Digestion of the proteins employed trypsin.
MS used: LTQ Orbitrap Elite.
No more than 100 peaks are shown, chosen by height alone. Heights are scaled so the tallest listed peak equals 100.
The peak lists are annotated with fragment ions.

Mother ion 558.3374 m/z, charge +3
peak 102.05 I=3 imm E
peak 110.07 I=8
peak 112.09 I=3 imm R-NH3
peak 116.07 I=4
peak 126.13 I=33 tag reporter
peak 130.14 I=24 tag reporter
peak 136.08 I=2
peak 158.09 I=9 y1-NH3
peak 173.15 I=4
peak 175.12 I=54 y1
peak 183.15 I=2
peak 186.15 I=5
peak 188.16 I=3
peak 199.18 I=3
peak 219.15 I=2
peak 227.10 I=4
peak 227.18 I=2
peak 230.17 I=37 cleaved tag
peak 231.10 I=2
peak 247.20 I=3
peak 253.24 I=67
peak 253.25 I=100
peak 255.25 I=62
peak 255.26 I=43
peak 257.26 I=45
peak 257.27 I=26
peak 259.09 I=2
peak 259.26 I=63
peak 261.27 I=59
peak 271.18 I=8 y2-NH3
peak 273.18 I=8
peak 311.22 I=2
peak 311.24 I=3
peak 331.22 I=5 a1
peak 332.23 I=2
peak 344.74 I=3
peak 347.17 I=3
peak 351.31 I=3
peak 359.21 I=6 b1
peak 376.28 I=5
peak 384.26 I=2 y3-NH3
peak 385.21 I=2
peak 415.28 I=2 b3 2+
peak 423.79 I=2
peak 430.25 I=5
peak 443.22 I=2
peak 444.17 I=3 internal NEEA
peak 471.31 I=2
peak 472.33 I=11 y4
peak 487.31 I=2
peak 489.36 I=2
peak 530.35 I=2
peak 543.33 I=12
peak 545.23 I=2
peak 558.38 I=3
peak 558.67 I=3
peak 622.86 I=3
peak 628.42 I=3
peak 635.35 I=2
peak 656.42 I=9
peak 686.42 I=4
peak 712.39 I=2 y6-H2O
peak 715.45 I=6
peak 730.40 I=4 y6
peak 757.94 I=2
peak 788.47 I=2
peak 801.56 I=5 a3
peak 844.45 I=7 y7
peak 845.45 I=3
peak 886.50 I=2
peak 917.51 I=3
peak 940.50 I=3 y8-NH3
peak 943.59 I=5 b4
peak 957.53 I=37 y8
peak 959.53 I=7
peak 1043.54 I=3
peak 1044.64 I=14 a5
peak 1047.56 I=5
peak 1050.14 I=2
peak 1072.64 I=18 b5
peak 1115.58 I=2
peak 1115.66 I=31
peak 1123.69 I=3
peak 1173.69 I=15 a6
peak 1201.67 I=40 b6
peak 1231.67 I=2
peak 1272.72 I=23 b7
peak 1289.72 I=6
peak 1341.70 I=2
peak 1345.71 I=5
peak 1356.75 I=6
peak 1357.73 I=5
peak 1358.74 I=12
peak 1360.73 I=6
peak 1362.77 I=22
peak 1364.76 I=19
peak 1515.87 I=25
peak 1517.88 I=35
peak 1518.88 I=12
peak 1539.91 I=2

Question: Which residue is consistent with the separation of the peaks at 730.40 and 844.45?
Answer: The two peaks differ by 114.05; this matches asparagine (N), residue mass 114.04.

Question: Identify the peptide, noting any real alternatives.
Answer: {"[TMT6plex]-EK[TMT6plex]LNEEALLR": 0.99}